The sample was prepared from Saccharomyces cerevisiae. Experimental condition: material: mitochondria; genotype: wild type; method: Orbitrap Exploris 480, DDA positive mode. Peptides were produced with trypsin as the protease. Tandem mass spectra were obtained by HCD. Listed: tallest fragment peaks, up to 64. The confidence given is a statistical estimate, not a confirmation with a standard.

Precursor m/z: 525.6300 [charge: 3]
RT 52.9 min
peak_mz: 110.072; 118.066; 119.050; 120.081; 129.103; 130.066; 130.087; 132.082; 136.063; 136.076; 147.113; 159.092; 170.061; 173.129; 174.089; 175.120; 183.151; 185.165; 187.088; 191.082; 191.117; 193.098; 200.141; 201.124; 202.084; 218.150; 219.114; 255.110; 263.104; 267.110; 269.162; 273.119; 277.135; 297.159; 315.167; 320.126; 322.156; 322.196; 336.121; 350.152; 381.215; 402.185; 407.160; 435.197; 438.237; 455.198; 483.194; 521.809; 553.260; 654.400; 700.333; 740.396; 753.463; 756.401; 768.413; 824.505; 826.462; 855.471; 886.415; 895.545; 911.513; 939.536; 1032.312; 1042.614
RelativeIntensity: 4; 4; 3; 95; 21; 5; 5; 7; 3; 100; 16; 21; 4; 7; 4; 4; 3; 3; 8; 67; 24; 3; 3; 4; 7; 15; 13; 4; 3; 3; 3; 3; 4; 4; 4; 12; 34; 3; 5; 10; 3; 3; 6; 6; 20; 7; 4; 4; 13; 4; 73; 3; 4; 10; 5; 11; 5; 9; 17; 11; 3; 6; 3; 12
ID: FANSIFAAVEHIKK
Chance of being right: 99%
Next best: none close
Modified residues: none
Chemical formula: C74H115N19O19
Theoretical neutral mass: 1573.8617 Da
Mass error: +4.1 ppm
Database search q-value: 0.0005
Organism: Saccharomyces cerevisiae
Matched peaks:
120.081,F immonium
191.117,a(2)+
129.103,y(1)-H2O+
147.113,y(1)+
219.114,b(2)+
1042.614,y(9)+
895.545,y(8)+
824.505,y(7)+
130.087,y(1)-NH3+
521.809,y(9)++
255.110,int. ANS-H2O
297.159,int. NSI-H2O
654.400,y(5)+
315.167,int. NSI
110.072,H immonium
753.463,y(6)+
273.119,int. ANS
402.185,b(4)-H2O+